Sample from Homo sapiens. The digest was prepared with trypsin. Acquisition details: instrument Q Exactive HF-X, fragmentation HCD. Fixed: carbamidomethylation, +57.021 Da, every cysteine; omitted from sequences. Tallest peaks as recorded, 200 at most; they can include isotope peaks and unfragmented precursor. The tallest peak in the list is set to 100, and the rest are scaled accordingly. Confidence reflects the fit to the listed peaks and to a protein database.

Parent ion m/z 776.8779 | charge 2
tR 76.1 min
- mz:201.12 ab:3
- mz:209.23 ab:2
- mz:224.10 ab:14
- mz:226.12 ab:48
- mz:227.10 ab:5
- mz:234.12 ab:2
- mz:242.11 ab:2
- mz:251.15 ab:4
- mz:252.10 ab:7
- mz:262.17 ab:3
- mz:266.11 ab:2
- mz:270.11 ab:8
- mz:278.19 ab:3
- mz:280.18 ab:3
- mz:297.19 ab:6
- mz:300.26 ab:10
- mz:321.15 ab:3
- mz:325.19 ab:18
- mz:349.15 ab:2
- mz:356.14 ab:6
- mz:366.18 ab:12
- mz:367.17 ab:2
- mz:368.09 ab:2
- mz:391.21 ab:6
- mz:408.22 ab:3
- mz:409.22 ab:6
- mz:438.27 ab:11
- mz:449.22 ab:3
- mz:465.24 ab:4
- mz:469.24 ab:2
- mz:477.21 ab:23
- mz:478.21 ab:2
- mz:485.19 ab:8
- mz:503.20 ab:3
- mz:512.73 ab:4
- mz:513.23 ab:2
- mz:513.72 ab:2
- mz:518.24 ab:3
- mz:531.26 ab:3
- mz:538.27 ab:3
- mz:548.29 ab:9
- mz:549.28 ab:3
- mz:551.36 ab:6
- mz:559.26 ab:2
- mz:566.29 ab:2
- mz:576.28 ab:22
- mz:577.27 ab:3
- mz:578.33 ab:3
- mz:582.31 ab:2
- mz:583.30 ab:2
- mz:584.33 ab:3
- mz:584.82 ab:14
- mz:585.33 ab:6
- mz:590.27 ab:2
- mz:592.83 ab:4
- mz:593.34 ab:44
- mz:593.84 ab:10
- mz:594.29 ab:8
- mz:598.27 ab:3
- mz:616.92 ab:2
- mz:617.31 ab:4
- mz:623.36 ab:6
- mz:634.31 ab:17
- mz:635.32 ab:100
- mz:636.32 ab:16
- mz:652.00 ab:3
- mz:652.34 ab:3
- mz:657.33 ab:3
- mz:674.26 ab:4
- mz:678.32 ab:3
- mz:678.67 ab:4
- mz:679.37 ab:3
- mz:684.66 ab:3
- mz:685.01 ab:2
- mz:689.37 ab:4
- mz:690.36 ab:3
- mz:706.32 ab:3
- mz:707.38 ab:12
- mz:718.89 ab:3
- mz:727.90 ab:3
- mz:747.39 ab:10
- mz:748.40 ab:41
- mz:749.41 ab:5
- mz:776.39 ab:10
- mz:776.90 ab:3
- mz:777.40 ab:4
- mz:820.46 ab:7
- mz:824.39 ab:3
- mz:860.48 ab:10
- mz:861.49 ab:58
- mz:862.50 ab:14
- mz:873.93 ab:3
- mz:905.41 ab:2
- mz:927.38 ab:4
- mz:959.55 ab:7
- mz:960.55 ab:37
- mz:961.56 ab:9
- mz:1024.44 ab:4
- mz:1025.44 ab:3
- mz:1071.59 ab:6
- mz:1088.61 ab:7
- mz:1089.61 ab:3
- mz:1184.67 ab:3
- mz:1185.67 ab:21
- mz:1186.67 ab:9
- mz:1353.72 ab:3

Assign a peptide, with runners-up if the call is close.
ES[+79.9663]APQVLLPEEEK[+4.0251] (prob. 99%)

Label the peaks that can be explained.
635.32 y5, 861.49 y7, 226.12 PQ internal, 593.34 y10++, 748.40 y6, 960.55 y8, 1185.67 y10, 325.19 PQV internal, 636.32 y5 M+1, 862.50 y7 M+1, 584.82 y10-NH3++, 707.38 b7-H3PO4, 438.27 PQVL internal, 593.84 y10++ M+1, 961.56 y8 M+1, 1186.67 y10 M+1, 594.29 b6-H3PO4, 485.19 PEEE internal, 270.11 b3-H3PO4, 820.46 b8-H3PO4, 1088.61 y9, 585.33 y10-NH3++ M+1, 551.36 PQVLL internal, 1071.59 y9-NH3, 356.14 PEE internal, 409.22 y3, 391.21 y3-H2O, 749.41 y6 M+1, 227.10 PE internal, 617.31 y5-H2O, 674.26 b6-H2O, 538.27 y4, 1089.61 y9 M+1, 262.17 y2-H2O, 584.33 y10-H2O++, 280.18 y2, 368.09 b3